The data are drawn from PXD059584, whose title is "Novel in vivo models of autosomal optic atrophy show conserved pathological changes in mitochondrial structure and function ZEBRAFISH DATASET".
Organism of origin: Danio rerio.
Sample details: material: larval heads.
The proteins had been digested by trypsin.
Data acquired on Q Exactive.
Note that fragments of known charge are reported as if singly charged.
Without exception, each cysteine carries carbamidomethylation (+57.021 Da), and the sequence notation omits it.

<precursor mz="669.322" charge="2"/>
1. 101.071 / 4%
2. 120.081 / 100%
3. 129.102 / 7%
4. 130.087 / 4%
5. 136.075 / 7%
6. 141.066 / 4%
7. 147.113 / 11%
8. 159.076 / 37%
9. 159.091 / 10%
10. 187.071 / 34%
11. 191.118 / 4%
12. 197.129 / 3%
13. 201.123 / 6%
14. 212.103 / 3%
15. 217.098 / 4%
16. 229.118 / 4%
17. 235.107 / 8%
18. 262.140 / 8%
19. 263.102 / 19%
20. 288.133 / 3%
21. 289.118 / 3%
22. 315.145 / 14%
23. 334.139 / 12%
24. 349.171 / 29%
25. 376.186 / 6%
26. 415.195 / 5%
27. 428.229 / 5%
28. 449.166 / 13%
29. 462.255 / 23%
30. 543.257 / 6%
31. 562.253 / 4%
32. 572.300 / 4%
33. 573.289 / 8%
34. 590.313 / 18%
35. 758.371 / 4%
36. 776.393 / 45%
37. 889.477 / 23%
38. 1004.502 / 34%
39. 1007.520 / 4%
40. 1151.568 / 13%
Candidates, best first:
- DAFDLWQISDK: 99%
PTMs: none
Share of listed intensity explained: 93%
Species: Danio rerio
Neutral mass: 1336.629 Da
Annotation:
imm F	120.081
y6	776.393
a2	159.076
y8	1004.502
b2	187.071
y3	349.171
y7	889.477
y4	462.255
internal-FD	263.102
y5	590.313
internal-WQ	315.145
y9	1151.568
b4	449.166
b3	334.139
y1	147.113
imm W	159.091
y2	262.140
y5-NH3	573.289
internal-FD-CO	235.107
y1-H2O	129.102
internal-FDL	376.186
internal-DLWQ	543.257
internal-IS	201.123
internal-DLW	415.195
internal-LWQ	428.229
b5	562.253
y5-H2O	572.300
imm Q	101.071
internal-DL	229.118
y1-NH3	130.087